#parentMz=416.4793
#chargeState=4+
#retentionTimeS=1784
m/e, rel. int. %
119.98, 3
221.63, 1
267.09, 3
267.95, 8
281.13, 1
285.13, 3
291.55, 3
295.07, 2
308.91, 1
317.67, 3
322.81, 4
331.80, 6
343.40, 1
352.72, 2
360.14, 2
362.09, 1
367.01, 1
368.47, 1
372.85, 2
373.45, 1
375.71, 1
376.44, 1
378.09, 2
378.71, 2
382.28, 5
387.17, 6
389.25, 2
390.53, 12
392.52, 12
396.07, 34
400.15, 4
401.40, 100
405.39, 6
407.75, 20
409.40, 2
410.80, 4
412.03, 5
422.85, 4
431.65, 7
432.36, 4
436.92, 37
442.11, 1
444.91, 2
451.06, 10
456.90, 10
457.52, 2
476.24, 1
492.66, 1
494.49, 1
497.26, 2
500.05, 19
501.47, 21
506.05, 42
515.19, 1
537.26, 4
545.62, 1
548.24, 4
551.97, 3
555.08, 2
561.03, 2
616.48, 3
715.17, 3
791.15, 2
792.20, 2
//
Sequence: FFHETEAPRPK(tmtpro)
How sure: 0.99
PTMs: a TMTpro tag on K11
Chemical formula: C71[13C]7H116N18[15N]2O20
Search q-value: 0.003
Protein's organism: Homo sapiens
Measured neutral mass: 1661.888 Da
Identified fragments: {"548.24": "y2", "352.72": "y3^2+", "401.40": "y4^2+", "436.92": "y5^2+", "501.47": "y6^2+", "551.97": "y7^2+", "616.48": "y8^2+", "456.90": "y9^3+", "506.05": "y10^3+", "295.07": "b2", "331.80": "b5^2+", "791.15": "b6", "396.07": "b6^2+", "431.65": "b7^2+", "500.05": "y10-H2O^3+", "267.09": "a2", "451.06": "y1 or y9-H2O^3+", "792.20": "b6 M+1"}

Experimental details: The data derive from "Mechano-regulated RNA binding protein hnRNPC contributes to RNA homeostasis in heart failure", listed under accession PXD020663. Sample organism: Homo sapiens. The digestion used trypsin. The instrument was Orbitrap Fusion Lumos, and the fragmentation method was CID. Fragment tolerance: 0.5 m/z.